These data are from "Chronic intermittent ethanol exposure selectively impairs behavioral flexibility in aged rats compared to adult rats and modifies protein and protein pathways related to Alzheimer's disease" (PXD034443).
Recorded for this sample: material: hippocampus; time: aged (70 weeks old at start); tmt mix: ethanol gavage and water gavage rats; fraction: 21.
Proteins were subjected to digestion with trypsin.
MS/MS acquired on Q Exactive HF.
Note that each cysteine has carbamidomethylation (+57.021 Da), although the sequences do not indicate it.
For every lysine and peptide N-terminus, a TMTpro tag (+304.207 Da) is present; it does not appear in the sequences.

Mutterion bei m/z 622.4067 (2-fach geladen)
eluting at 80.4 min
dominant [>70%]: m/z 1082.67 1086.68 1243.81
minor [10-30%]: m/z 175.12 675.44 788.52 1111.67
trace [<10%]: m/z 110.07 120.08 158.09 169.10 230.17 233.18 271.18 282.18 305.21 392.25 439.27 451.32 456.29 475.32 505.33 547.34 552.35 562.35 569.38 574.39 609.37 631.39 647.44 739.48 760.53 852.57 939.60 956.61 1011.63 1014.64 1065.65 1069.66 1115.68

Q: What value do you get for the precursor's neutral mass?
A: From (m/z − 1.00728) × 2 we get 1242.799 Da.

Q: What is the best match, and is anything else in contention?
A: SLGLLPALR 99%

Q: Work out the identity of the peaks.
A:
158.09 y1-NH3
175.12 y1
271.18 y2-NH3
282.18 internal LPA
305.21 whole tag
392.25 b1
439.27 y4-NH3
456.29 y4
505.33 b2
552.35 y5-NH3
562.35 b3
569.38 y5
647.44 a4
675.44 b4
739.48 y7
760.53 a5
788.52 b5
852.57 y8
956.61 b7
1243.81 precursor

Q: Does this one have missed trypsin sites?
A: Missed sites: 0.

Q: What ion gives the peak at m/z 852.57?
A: mz=852.57; ion=y8; description=the last 8 residues (LGLLPALR), charge 1+